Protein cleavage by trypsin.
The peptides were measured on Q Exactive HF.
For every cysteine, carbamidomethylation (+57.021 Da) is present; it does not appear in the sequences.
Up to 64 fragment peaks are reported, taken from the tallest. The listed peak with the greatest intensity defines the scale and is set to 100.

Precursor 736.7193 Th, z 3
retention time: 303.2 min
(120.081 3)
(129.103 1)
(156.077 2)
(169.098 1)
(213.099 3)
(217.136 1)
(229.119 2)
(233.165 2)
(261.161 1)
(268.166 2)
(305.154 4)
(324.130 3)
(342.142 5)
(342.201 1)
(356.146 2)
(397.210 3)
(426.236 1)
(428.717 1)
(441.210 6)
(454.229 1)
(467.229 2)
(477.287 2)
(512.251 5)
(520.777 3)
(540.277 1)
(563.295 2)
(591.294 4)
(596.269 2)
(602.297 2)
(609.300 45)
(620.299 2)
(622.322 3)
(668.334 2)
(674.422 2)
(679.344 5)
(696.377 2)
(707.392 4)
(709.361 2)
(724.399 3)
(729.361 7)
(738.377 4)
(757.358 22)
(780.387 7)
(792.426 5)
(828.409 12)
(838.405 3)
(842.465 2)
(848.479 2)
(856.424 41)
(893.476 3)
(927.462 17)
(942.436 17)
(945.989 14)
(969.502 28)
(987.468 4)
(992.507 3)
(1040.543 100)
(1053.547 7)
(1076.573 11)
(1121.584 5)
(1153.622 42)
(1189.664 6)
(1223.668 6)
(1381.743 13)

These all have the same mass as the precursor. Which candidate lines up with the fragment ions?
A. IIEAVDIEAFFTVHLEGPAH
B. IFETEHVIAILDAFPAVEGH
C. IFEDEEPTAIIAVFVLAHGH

Result: B, IFETEHVIAILDAFPAVEGH. Matches among the b and y ions: 1 for A, 18 for B and 3 for C.

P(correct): 99%
Ion assignments: 120.081 is F immonium; 156.077 is y1; 169.098 is internal PA; 213.099 is y2; 229.119 is internal LD; 233.165 is a2; 261.161 is b2; 268.166 is internal PAV; 305.154 is y6++; 324.130 is y3-H2O; 342.142 is y3; 342.201 is internal ILD; 397.210 is internal PAVE; 428.717 is b7++; 441.210 is y4; 454.229 is internal PAVEG; 467.229 is internal TEHV; 512.251 is y5; 520.777 is b9++; 591.294 is y6-H2O; 609.300 is y6; 620.299 is b5; 729.361 is a6; 757.358 is b6; 838.405 is b7-H2O; 856.424 is b7; 942.436 is y9; 969.502 is b8; 1040.543 is b9; 1153.622 is b10; 1381.743 is b12